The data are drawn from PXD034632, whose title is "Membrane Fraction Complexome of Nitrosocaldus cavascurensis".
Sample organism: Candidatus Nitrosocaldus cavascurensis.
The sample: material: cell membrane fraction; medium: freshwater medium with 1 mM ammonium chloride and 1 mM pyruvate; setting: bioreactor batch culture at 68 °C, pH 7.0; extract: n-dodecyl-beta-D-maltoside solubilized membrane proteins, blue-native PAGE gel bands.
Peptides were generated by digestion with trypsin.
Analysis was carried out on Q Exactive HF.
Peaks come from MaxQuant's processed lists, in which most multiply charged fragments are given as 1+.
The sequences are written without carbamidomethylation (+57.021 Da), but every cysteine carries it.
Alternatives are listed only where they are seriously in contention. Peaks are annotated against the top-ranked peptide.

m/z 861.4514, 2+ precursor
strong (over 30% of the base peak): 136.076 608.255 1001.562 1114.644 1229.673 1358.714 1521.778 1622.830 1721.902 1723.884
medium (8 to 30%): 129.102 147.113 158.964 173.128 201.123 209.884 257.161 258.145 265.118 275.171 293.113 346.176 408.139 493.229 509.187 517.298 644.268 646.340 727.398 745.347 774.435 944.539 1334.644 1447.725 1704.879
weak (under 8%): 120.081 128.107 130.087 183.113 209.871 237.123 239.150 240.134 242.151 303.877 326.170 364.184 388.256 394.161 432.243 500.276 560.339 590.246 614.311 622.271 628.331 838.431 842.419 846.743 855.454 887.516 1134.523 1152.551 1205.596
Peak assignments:
* 129.102 = y1-H2O
* 130.087 = y1-NH3
* 136.076 = imm Y
* 147.113 = y1
* 173.128 = a2
* 183.113 = b2-H2O
* 201.123 = b2
* 237.123 = internal TY-CO
* 242.151 = internal IQ
* 257.161 = y2-H2O
* 258.145 = y2-NH3
* 265.118 = internal TY
* 275.171 = y2
* 293.113 = internal YE
* 346.176 = b3-H2O
* 364.184 = b3
* 388.256 = y3
* 394.161 = internal TYE
* 408.139 = internal YED
* 493.229 = b4
* 500.276 = y4-NH3
* 509.187 = internal TYED
* 517.298 = y4
* 590.246 = b5-H2O
* 608.255 = b5
* 628.331 = y5-H2O
* 646.340 = y5
* 774.435 = y6
* 887.516 = y7
* 944.539 = y8
* 1001.562 = y9
* 1114.644 = y10
* 1205.596 = b11
* 1229.673 = y11
* 1334.644 = b12
* 1358.714 = y12
* 1447.725 = b13
* 1521.778 = y13
* 1622.830 = y14
* 1721.902 = parent
First choice: VTYEDIGGLKEEIQK
Confidence: confident
Modified residues: none
Elemental formula: C76H124N18O27
Source protein: Cell division cycle protein 48 homolog AF_1297 (NCAV_1715, A0A2K5ATA1)
Organism: Candidatus Nitrosocaldus
Observed mass: 1720.888 Da